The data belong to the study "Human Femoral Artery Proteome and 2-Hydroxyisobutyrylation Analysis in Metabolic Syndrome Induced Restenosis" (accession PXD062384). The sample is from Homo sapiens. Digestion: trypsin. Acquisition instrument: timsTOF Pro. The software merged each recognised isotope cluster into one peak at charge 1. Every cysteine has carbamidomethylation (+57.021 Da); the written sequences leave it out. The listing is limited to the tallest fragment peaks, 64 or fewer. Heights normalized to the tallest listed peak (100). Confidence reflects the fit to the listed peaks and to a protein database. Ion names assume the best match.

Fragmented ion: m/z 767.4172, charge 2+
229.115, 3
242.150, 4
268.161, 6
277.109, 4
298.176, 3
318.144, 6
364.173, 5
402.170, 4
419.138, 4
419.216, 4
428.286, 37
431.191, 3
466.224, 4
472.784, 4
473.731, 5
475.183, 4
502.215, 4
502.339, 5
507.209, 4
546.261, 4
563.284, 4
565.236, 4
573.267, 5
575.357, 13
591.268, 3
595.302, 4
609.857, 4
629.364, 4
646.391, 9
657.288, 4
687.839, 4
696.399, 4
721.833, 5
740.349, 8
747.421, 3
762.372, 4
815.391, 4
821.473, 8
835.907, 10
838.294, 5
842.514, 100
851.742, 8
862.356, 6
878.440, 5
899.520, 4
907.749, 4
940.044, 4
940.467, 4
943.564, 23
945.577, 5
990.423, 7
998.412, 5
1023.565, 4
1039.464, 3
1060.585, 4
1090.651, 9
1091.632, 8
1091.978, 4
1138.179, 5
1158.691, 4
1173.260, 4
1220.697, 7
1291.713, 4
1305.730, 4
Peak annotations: 428.286 y4; 575.357 y5 +F; 646.391 y6 +A; 842.514 y8 +PV; 943.564 y9 +T; 1090.651 y10 +F; 609.857 y11++ +Q; 1305.730 y12 +S; 229.115 b2 +EV; 591.268 b5 +SQF; 629.364 y6-NH3; 573.267 b5-H2O; 563.284 a5; 298.176 internal TPV
Likeliest peptide: EVSQFTPVAFPIAK
Conf.: 0.99
Modifications: none | Calculated monoisotopic mass: 1532.8239 Da | Mass error: -2.6 ppm | Matched intensity: 48% | Protein: Sushi, nidogen and EGF-like domain-containing protein 1 (SNED1, Q8TER0) | Position in protein: 83-96 | Protein's organism: Homo sapiens | Measured neutral mass: 1532.820 Da